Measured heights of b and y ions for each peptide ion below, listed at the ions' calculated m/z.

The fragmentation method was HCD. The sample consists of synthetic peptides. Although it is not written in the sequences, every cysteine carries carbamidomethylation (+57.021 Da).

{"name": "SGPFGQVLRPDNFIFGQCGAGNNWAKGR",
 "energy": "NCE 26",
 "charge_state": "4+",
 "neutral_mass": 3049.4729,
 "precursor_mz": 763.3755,
 "ions": [[145.061,0.145,"b2"],[175.119,0.086,"y1"],[232.140,0.211,"y2"],[242.114,0.438,"b3"],[360.235,0.090,"y3"],[389.182,0.146,"b4"],[423.222,0.020,"y7^2"],[431.272,0.138,"y4"],[446.203,0.171,"b5"],[451.733,0.110,"y8^2"],[471.761,0.146,"b9^2"],[508.237,0.096,"y14^3"],[515.763,0.170,"y10^2"],[574.262,0.085,"b6"],[595.778,0.232,"y11^2"],[617.352,0.068,"y5"],[634.823,0.054,"b12^2"],[659.807,0.129,"y12^2"],[673.330,0.116,"b7"],[688.318,0.512,"y13^2"],[703.662,0.053,"y19^3"],[708.357,0.272,"b13^2"],[731.395,0.072,"y6"],[755.696,0.266,"y20^3"],[761.852,0.799,"y14^2"],[764.899,0.192,"b14^2"],[786.414,0.074,"b8"],[793.391,0.404,"y21^3"],[818.394,0.187,"y15^2"],[826.413,0.327,"y22^3"],[838.433,0.048,"b15^2"],[845.438,0.069,"y7"],[869.100,0.263,"y23^3"],[888.107,1.000,"y24^3"],[902.459,0.179,"y8"],[937.130,0.311,"y25^3"],[940.454,0.068,"b26^3"],[942.516,0.100,"b9"],[948.950,0.057,"y17^2"],[969.480,0.145,"y26^3"],[973.496,0.057,"y9"],[1030.518,0.114,"y10"],[1054.990,0.126,"y19^2"],[1190.548,0.089,"y11"],[1375.628,0.034,"y13"]]}

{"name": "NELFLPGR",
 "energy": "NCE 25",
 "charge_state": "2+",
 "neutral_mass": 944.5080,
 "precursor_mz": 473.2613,
 "ions": [[175.119,0.025,"y1"],[221.642,0.003,"y4^2"],[232.140,0.016,"y2"],[244.093,0.649,"b2"],[295.176,0.008,"y5^2"],[329.193,0.403,"y3"],[351.719,0.023,"y6^2"],[357.177,0.403,"b3"],[442.277,0.396,"y4"],[504.245,0.074,"b4"],[589.346,1.000,"y5"],[617.329,0.015,"b5"],[702.430,0.756,"y6"],[831.472,0.014,"y7"]]}

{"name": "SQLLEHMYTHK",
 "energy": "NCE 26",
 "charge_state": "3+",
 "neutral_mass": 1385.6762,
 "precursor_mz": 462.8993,
 "ions": [[147.113,0.050,"y1"],[216.098,0.406,"b2"],[284.172,0.021,"y2"],[329.182,0.044,"b3"],[340.165,0.008,"y5^2"],[354.687,0.006,"b6^2"],[385.219,0.027,"y3"],[408.695,0.101,"y6^2"],[442.266,0.005,"b4"],[473.216,0.118,"y7^2"],[529.758,0.262,"y8^2"],[548.283,0.065,"y4"],[571.309,0.003,"b5"],[586.300,1.000,"y9^2"],[620.793,0.004,"b10^2"],[650.329,0.026,"y10^2"],[679.323,0.081,"y5"],[708.367,0.007,"b6"],[816.382,0.062,"y6"],[839.408,0.003,"b7"],[945.425,0.058,"y7"],[1058.509,0.005,"y8"],[1103.519,0.003,"b9"]]}

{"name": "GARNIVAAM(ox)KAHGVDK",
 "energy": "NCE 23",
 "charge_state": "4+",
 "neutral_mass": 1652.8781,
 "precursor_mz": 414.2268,
 "ions": [[129.066,0.002,"b2"],[147.113,0.028,"y1"],[256.651,0.066,"b5^2"],[262.140,0.022,"y2"],[285.167,0.004,"b3"],[306.185,0.061,"b6^2"],[313.666,0.003,"y6^2"],[324.836,0.016,"y9^3"],[341.703,0.007,"b7^2"],[348.515,0.082,"y10^3"],[361.208,0.005,"y3"],[377.222,0.002,"b8^2"],[377.714,0.010,"y7^2"],[381.538,0.036,"y11^3"],[399.210,0.060,"b4"],[412.893,0.005,"b12^3"],[418.230,0.029,"y4"],[419.232,0.022,"y12^3"],[451.232,0.065,"y8^2"],[486.750,0.176,"y9^2"],[503.265,0.016,"b15^3"],[509.280,0.022,"y14^3"],[512.294,0.353,"b5"],[522.269,1.000,"y10^2"],[532.959,0.003,"y15^3"],[555.289,0.018,"y5"],[571.803,0.104,"y11^2"],[611.362,0.043,"b6"],[626.326,0.028,"y6"],[682.399,0.007,"b7"],[754.421,0.016,"y7"],[901.456,0.004,"y8"]]}